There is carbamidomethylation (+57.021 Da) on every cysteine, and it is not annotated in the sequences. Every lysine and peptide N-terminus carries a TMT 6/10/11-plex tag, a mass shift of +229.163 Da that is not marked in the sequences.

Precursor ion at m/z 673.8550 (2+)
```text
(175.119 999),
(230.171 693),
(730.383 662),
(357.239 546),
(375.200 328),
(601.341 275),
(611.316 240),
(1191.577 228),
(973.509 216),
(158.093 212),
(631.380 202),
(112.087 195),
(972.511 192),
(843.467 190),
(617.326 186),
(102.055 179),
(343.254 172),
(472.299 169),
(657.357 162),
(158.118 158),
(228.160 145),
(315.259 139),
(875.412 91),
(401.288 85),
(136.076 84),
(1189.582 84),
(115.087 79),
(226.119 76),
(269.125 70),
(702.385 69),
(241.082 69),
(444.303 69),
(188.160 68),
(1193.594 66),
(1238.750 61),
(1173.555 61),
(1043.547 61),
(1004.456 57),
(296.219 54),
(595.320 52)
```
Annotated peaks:
175.12  y1+
375.20  y3+
617.33  y5+
875.41  y7+
1004.46  y8+
343.25  b1+
472.30  b2+
601.34  b3+
730.38  b4+
843.47  b5+
972.51  b6+
1043.55  b7+
158.09  y1-NH3+
315.26  a1+
444.30  a2+
702.39  a4+
102.06  immonium E
112.09  immonium R-NH3
230.17  whole tag
973.51  b6+ iso1
Candidate: LEEELEAER - about even, 50% / LEEEIEAER - about even, 50%
I/L variants: identical fragment masses.
Precursor neutral mass: 1345.695 Da

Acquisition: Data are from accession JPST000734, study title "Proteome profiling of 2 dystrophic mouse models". Material from Mus musculus was analysed. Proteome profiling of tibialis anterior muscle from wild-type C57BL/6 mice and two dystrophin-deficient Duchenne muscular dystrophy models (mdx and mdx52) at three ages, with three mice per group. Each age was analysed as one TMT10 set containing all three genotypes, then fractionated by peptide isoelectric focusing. Sample conditions: strain: C57BL/6 background; material: tibialis anterior muscle; health: mixed: healthy and Duchenne muscular dystrophy models; time: 80 weeks of age; multiplexed genotypes: wild type, mdx, mdx52 (3 mice each); fraction: IEF fraction 03. Digestion: trypsin. Which instrument and fragmentation? Q Exactive and HCD.